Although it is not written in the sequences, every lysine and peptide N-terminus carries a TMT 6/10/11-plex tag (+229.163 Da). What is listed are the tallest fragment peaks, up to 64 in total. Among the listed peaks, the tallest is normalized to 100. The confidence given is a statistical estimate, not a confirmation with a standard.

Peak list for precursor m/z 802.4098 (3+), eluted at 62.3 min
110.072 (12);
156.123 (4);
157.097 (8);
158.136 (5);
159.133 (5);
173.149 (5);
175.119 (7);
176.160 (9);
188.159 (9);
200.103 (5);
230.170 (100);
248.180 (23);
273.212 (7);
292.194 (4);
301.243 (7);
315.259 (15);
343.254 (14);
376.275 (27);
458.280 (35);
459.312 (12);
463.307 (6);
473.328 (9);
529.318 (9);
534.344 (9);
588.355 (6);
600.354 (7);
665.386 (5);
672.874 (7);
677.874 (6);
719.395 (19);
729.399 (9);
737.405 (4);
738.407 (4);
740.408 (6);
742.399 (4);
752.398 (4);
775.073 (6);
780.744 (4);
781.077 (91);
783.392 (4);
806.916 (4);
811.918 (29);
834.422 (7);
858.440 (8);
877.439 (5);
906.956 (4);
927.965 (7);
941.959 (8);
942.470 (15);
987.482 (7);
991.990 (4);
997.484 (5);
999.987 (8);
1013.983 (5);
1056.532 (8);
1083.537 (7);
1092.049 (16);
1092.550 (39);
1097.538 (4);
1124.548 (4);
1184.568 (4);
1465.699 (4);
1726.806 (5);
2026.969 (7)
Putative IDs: {"IDAAEEEKYDMEM(+15.99)K": "high"}
Modifications: oxidation on M13
Chemical formula: C95[13C]12H172N19[15N]3O35S2
Precursor error: -1.4 ppm
Cleavages seen: 12 of 13
Order not shown by the fragments: Y9-D10
Fragment matches:
- 376.275: y1
- 783.392: y4
- 343.254: b1
- 458.280: b2
- 529.318: b3
- 600.354: b4
- 729.399: b5
- 858.440: b6
- 987.482: b7
- 672.874: b8++
- 811.918: b10++
- 877.439: b11++
- 941.959: b12++
- 459.312: y2-CH4SO
- 588.355: y3-CH4SO
- 719.395: y4-CH4SO
- 834.422: y5-CH4SO
- 997.484: y6-CH4SO
- 315.259: a1
- 781.077: parent-CH4SO+++
- 230.170: intact tag

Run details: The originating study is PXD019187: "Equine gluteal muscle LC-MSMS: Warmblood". The biological source of the sample is Equus caballus. Experimental condition: strain: Warmblood; material: gluteus medius muscle; mixed groups: myofibrillar myopathy and control horses in one TMT10 set; extract: RIPA buffer protein extract, tryptic peptides. Protein cleavage by trypsin. The instrument was Q Exactive HF.